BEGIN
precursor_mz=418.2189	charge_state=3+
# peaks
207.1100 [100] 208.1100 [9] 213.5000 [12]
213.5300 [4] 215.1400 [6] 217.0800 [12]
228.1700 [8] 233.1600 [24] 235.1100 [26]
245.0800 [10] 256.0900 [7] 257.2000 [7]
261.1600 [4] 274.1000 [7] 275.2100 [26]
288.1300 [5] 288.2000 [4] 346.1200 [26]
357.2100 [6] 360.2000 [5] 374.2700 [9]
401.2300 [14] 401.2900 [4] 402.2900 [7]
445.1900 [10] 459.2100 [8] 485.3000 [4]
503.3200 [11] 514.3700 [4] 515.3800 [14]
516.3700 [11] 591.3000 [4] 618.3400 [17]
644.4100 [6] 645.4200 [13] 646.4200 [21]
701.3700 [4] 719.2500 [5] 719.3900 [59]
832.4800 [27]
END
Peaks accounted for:
* 275.2100 = y2
* 374.2700 = y3
* 503.3200 = y4
* 618.3400 = y5
* 719.3900 = y6
* 360.2000 = y6^2+
* 832.4800 = y7
* 274.1000 = b3
* 485.3000 = y4-H2O
* 701.3700 = y6-H2O
* 256.0900 = b3-H2O
* 357.2100 = EVK internal
* 445.1900 = TDEV internal
* 459.2100 = ITDE internal
Possible sequences:
  DASFITDEVKK (prob. 99%)
Chemical formula: C55H89N13O20
Calculated monoisotopic mass: 1251.6347 Da
Protein: Microsomal triglyceride transfer protein large subunit (Mttp, D4A1W8)
Species: Rattus norvegicus
Precursor neutral mass: 1251.635 Da
Specificity: one end was not made by the enzyme
Order taken from the database: D1-S3

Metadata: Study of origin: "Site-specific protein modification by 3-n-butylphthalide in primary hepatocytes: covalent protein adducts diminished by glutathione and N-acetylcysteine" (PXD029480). Source species: Rattus norvegicus. The peptides result from digestion with trypsin. Instrument used: Q Exactive HF-X.